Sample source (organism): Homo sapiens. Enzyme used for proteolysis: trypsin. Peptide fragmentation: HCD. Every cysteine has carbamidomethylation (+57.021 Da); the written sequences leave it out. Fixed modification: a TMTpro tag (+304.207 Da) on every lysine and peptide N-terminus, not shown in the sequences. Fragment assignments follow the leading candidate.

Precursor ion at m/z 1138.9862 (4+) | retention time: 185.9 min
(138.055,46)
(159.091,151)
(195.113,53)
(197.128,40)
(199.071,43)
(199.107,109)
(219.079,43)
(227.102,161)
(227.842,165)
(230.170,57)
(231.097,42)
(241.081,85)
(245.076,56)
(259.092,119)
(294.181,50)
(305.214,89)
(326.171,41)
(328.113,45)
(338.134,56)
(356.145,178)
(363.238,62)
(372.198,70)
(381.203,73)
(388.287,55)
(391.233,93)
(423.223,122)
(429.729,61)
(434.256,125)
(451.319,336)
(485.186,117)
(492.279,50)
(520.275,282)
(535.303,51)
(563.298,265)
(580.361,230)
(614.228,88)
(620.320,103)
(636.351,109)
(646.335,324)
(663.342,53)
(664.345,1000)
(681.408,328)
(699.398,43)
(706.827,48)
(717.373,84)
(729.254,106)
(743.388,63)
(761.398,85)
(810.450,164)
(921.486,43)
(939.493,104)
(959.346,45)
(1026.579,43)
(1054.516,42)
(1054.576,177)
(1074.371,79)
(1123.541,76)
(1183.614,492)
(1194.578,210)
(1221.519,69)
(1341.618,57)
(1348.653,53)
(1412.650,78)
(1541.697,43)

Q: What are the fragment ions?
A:
mz,ion
451.319,y1 +K
580.361,y2 +E
681.408,y3 +T
810.450,y4 +E
939.493,y5 +E
1054.516,y6 +D
1221.519,y7 +S(+79.97)
434.256,b1 +E
563.298,b2 +E
664.345,b3 +T
761.398,b4 +P
1054.576,b7 +PPV
1183.614,b8 +E
921.486,y5-H2O
1123.541,y7-H3PO4
1194.578,y8-H3PO4
1341.618,y9-H3PO4
1412.650,y10-H3PO4
706.827,y10-H3PO4²⁺
1541.697,y11-H3PO4
646.335,b3-H2O
743.388,b4-H2O
535.303,a2
636.351,a3
1026.579,a7
195.113,int PP
197.128,int PV
199.107,int TP
219.079,int AM(+15.99)
227.102,int EP
231.097,int ET
241.081,int EE-H2O
245.076,int ED
259.092,int EE
294.181,int PPV
326.171,int PVE
338.134,int EPE-H2O
356.145,int EPE
391.233,int PPPV
423.223,int PPVE
485.186,int EPEE
520.275,int PPPVE
614.228,int PEEEE
729.254,int PEEEED
159.091,immonium W
305.214,intact tag

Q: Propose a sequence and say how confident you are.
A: EETPPPVEPEEEEDTEDAGLDDWEAM(+15.99)AS(+79.97)DEETEK (confident)

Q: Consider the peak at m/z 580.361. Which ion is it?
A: Peak m/z 580.361 -> y2: the last 2 residues (EK), charge 1+.

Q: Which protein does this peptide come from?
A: Eukaryotic translation initiation factor 5B (EIF5B, O60841), residues 484 to 517.

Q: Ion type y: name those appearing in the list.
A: y1, y2, y3, y4, y5, y6 and y7.

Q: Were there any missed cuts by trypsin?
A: Missed cleavages: none.